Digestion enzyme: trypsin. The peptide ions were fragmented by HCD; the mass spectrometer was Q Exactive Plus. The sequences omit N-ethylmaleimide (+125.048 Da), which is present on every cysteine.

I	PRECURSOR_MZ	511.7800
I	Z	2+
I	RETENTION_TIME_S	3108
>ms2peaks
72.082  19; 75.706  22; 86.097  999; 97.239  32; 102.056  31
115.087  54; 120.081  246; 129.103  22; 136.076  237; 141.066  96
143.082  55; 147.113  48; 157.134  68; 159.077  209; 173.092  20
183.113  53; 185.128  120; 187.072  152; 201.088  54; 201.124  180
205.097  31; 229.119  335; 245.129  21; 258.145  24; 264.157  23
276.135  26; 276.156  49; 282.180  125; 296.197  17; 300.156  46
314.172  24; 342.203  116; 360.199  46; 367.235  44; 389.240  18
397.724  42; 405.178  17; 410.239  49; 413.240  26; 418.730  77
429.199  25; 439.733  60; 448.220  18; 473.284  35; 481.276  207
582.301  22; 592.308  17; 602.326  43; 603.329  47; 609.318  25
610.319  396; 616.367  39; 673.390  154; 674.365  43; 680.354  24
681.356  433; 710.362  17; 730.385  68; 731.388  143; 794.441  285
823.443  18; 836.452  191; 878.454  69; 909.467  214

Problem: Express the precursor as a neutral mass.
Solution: 1021.545 Da, calculated as (m/z − 1.00728) × 2.

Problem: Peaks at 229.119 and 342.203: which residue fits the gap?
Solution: The peaks are 113.084 apart, matching leucine or isoleucine (L/I) with residue mass 113.084.

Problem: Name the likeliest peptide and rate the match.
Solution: IDLAEAQPR[Label:13C(6)15N(4)], probability 0.99

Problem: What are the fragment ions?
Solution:
mz,ion
86.10,imm L/I
102.06,imm E
173.09,internal AE-28
185.13,y1
201.09,internal AE
201.12,a2
229.12,b2
282.18,y2
300.16,internal DLA
314.17,internal LAE
342.20,b3
397.72,y7^2
410.24,y3
413.24,b4
429.20,internal DLAE
481.28,y4
592.31,y5-18
610.32,y5
681.36,y6
794.44,y7
909.47,y8

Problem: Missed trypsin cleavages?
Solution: Zero.